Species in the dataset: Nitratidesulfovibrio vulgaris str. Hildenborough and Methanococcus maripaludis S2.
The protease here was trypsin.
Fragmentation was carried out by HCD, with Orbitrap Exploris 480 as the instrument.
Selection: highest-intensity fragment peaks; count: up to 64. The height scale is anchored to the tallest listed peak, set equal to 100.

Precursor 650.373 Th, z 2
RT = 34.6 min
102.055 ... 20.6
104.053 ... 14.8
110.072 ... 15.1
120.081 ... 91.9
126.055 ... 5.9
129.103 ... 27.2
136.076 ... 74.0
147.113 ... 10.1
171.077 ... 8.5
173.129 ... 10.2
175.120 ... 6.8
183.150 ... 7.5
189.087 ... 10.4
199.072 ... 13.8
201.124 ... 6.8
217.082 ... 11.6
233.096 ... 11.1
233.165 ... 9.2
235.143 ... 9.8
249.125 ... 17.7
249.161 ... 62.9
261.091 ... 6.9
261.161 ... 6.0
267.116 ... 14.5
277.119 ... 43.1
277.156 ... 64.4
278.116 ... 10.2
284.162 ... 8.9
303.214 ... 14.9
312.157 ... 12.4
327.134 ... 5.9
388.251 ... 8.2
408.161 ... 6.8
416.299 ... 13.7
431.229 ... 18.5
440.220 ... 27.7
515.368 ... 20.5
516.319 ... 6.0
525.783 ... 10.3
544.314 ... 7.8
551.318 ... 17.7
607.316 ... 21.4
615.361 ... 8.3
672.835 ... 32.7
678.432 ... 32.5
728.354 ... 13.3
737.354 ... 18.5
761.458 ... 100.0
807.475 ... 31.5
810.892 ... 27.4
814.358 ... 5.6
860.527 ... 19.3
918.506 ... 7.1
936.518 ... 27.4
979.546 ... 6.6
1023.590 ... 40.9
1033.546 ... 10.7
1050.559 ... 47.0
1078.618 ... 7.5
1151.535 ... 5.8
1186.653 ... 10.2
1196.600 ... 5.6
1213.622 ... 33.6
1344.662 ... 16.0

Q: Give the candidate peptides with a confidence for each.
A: IYYVPIYGIAK
How sure: 0.99
Next best: none found

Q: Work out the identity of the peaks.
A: 147.113 [y_1] | 551.318 [y_5] | 761.458 [y_7] | 860.527 [y_8] | 1023.590 [y_9] | 1186.653 [y_10] | 277.156 [b_2] | 440.220 [b_3] | 129.103 [y_1-H2O] | 201.124 [y_2-NH3] | 249.161 [a_2] | 431.229 [internal-PIYG] | 544.314 [internal-PIYGI] | 136.076 [imm Y]
Likely also present: ESIFEMYNEEYVIRK, charge 3, m/z 650.65; its peaks: 217.082 [b_2] | 303.214 [y_2] | 416.299 [y_3] | 515.368 [y_4] | 678.432 [y_5] | 807.475 [y_6] | 936.518 [y_7] | 1050.559 [y_8] | 1213.622 [y_9] | 1344.662 [y_10]